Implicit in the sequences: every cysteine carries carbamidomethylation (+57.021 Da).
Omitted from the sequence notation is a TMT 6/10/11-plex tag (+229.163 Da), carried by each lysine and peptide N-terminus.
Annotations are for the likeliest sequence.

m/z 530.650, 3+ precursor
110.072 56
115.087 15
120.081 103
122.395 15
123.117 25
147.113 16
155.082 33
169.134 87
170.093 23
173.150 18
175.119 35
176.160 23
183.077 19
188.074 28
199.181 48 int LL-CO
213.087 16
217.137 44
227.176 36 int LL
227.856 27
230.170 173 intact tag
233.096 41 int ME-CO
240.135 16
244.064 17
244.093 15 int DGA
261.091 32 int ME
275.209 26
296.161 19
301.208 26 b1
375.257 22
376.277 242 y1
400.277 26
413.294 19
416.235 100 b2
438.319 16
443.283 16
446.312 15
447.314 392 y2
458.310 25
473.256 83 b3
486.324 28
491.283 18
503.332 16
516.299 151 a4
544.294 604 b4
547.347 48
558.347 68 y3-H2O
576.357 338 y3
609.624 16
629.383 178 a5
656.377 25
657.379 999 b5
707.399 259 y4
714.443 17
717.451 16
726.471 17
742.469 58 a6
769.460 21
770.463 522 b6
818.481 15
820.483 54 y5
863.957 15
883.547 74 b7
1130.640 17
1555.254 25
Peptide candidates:
1) ADGALLLMEAK - firm, 99%
Molecular formula: C65[13C]8H126N14[15N]2O20S; Share of listed intensity explained: 80%; Source protein: ATP synthase subunit b, mitochondrial (ATPsynB, Q94516); Location: 150-160; Protein's organism: Drosophila melanogaster; Observed mass: 1588.928 Da

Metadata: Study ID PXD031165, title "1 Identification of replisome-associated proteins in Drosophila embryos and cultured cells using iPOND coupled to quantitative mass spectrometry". Sample: Drosophila melanogaster. Sample details: extract: iPOND streptavidin pull-down of EdU-labelled nascent chromatin; multiplexed conditions: EdU pulse and thymidine chase replicates. Proteins were digested with trypsin. Peptides were fragmented with HCD.